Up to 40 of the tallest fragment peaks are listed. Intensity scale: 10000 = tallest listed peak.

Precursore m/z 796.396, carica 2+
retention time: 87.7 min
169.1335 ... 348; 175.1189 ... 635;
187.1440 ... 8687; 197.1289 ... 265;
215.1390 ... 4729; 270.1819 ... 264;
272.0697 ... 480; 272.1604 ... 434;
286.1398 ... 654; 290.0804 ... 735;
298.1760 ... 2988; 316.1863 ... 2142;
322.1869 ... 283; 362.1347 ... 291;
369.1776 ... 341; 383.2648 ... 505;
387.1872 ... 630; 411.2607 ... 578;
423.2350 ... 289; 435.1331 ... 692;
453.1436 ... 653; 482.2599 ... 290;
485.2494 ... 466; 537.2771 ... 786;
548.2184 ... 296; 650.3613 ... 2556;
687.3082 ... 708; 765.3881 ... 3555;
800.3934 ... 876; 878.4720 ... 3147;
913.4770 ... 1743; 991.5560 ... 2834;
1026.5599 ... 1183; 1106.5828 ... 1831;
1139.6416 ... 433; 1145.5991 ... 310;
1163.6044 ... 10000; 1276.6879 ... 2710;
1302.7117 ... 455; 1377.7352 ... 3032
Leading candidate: EC[Carbamidomethyl]YLILLSDFYR
ID confidence: probable
Explained intensity: 15%
Fragment annotation:
169.1335 ... 348 = unassigned; 175.1189 ... 635 = y1;
187.1440 ... 8687 = unassigned; 197.1289 ... 265 = unassigned;
215.1390 ... 4729 = unassigned; 270.1819 ... 264 = unassigned;
272.0697 ... 480 = b2-H2O; 272.1604 ... 434 = unassigned;
286.1398 ... 654 = unassigned; 290.0804 ... 735 = b2;
298.1760 ... 2988 = unassigned; 316.1863 ... 2142 = unassigned;
322.1869 ... 283 = unassigned; 362.1347 ... 291 = unassigned;
369.1776 ... 341 = unassigned; 383.2648 ... 505 = unassigned;
387.1872 ... 630 = unassigned; 411.2607 ... 578 = unassigned;
423.2350 ... 289 = unassigned; 435.1331 ... 692 = b3-H2O;
453.1436 ... 653 = b3; 482.2599 ... 290 = unassigned;
485.2494 ... 466 = y3; 537.2771 ... 786 = unassigned;
548.2184 ... 296 = b4-H2O; 650.3613 ... 2556 = unassigned;
687.3082 ... 708 = y5; 765.3881 ... 3555 = unassigned;
800.3934 ... 876 = y6; 878.4720 ... 3147 = unassigned;
913.4770 ... 1743 = y7; 991.5560 ... 2834 = unassigned;
1026.5599 ... 1183 = y8; 1106.5828 ... 1831 = unassigned;
1139.6416 ... 433 = y9; 1145.5991 ... 310 = unassigned;
1163.6044 ... 10000 = unassigned; 1276.6879 ... 2710 = unassigned;
1302.7117 ... 455 = y10; 1377.7352 ... 3032 = unassigned
Another precursor seems to contribute: TLTIGDLIDLNTFR, 2+, precursor 796.44. Ions: 215.1390 is b2, 316.1863 is b3, 322.1869 is y2, 423.2350 is y3, 537.2771 is y4, 650.3613 is y5, 765.3881 is y6, 878.4720 is y7, 991.5560 is y8, 1106.5828 is y9, 1163.6044 is y10, 1276.6879 is y11, 1377.7352 is y12

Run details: The sample material stems from Entamoeba histolytica HM-1:IMSS. Experimental condition: strain: HM-1:IMSS; material: trophozoites; genotype: HA-EhRacM overexpression; treatment: DSP crosslinking; medium: BIS medium; extract: anti-HA co-immunoprecipitation eluate. Digestion enzyme: trypsin. The experiment used Orbitrap Fusion Lumos as its mass spectrometer.